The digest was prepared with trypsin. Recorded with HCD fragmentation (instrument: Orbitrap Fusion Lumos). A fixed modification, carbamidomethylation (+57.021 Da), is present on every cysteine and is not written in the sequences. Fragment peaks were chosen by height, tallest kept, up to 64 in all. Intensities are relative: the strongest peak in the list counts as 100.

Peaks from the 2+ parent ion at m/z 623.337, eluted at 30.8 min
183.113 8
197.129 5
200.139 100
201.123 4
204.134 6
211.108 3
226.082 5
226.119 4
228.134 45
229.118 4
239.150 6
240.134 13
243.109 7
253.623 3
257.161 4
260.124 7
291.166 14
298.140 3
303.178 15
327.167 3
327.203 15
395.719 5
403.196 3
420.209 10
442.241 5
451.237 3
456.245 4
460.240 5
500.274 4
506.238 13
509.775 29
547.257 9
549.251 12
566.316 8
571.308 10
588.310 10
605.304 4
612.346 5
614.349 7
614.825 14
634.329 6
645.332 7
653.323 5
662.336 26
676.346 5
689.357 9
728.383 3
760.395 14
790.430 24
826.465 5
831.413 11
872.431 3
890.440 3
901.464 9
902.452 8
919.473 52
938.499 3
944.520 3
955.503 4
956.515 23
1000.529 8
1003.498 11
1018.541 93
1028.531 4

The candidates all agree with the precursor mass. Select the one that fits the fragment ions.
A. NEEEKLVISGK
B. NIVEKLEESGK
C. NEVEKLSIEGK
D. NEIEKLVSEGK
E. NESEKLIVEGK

Candidate B, NIVEKLEESGK.

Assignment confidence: high
Labelled peaks: 204.134: y2, 291.166: y3, 420.209: y4, 549.251: y5, 662.336: y6, 790.430: y7, 395.719: y7++, 919.473: y8, 460.240: y8++, 1018.541: y9, 509.775: y9++, 566.316: y10++, 228.134: b2, 327.203: b3, 456.245: b4, 826.465: b7, 955.503: b8, 901.464: y8-H2O, 902.452: y8-NH3, 451.237: y8-H2O++, 1000.529: y9-H2O, 211.108: b2-NH3, 200.139: a2, 614.825: p-NH3++, 201.123: int(VE-CO), 229.118: int(VE), 500.274: int(EKLE)